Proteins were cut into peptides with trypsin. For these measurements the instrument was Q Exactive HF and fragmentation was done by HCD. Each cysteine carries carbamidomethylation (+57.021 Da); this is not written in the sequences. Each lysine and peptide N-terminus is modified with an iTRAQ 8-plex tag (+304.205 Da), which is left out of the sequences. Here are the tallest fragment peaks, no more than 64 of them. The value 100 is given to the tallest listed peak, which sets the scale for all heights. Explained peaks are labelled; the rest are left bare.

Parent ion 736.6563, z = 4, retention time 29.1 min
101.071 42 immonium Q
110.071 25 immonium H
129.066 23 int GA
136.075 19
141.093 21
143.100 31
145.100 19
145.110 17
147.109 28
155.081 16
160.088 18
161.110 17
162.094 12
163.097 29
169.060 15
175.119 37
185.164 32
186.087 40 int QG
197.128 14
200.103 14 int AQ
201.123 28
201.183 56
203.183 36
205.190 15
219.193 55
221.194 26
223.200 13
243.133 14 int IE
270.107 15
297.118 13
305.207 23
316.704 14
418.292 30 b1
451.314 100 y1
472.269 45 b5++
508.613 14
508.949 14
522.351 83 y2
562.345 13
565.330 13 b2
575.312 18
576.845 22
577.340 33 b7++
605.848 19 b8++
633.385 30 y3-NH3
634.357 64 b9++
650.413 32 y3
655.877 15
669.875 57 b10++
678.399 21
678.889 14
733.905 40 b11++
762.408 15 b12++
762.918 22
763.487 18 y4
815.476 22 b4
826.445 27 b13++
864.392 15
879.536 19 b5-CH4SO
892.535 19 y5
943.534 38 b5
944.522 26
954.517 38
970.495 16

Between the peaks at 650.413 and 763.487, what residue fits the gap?
The match is leucine or isoleucine (L/I): gap 113.074, residue mass 113.084.

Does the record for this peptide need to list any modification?
Yes, as follows: oxidation on M2.

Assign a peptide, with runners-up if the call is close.
IM[Oxidation]IHQPLGGAQGQATDIEIQAK - 99%

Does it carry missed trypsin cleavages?
It has none.

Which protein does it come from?
ATP-dependent Clp protease proteolytic subunit (clpP, B0JSW5), residues 118 to 139.

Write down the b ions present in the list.
b1, b2, b4, b5, b7, b8, b9, b10, b11, b12 and b13.